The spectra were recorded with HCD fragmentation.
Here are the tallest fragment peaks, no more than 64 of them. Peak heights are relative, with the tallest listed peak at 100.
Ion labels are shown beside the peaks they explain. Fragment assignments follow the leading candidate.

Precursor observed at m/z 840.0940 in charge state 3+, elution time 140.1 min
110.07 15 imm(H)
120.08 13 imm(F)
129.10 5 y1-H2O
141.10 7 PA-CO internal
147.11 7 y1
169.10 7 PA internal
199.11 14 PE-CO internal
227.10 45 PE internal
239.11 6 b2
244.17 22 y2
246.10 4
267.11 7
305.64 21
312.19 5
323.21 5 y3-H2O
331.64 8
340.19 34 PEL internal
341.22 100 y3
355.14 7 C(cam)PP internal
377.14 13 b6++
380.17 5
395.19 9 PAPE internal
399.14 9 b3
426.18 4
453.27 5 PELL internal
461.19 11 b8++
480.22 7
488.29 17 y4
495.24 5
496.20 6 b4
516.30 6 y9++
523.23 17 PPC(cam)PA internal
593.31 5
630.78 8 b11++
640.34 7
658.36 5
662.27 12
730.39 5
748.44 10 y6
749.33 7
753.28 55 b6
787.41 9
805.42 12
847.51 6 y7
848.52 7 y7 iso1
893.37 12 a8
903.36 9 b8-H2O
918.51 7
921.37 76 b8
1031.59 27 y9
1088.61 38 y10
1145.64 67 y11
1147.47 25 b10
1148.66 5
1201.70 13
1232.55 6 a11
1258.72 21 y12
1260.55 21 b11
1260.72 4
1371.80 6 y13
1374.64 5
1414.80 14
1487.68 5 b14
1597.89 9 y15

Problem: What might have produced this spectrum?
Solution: HTC(cam)PPC(cam)PAPELLGGPSVFLFPPK
ID confidence: 99%
Could also be: none found

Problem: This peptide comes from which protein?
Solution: Immunoglobulin gamma-1 heavy chain (P0DOX5), residues 226 to 248 (not unique: other genes encoding it, 1).

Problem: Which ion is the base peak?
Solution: The ion at m/z 341.22 is y3, corresponding to the last 3 residues (PPK), charge 1+.

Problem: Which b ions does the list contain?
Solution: b2, b3, b4, b6, b8, b10, b11 and b14.